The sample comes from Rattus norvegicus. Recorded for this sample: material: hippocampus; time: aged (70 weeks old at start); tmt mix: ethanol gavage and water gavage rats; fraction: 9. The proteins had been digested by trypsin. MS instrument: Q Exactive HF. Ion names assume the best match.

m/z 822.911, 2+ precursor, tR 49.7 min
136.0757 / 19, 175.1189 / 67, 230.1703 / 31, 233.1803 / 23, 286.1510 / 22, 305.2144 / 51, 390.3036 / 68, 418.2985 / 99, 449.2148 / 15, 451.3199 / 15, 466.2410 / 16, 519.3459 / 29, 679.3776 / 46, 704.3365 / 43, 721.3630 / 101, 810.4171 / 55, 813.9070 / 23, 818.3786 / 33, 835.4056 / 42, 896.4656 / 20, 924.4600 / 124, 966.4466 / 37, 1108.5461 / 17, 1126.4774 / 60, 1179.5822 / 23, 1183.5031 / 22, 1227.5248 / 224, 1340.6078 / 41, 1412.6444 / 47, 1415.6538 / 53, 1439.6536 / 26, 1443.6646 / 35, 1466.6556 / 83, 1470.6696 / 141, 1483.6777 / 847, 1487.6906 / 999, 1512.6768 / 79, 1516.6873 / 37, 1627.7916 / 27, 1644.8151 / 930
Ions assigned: 175.1189 [y1], 466.2410 [y3], 721.3630 [y6], 835.4056 [y7], 966.4466 [y8], 1126.4774 [y9], 1227.5248 [y10], 418.2985 [b1], 519.3459 [b2], 679.3776 [b3], 810.4171 [b4], 924.4600 [b5], 1108.5461 [b7], 1179.5822 [b8], 286.1510 [y2-17], 449.2148 [y3-17], 704.3365 [y6-17], 818.3786 [y7-17], 390.3036 [a1], 896.4656 [a5], 813.9070 [prec-18^2], 1644.8151 [prec], 136.0757 [imm. Y], 305.2144 [whole tag]
Assignment: [TMTpro]-ITC[Carbamidomethyl]MNPSAYQR
Confidence: high
Could also be: -
Modifications: a TMTpro tag on the N-terminus and carbamidomethylation on C3
Bonds covered: 8 of 10
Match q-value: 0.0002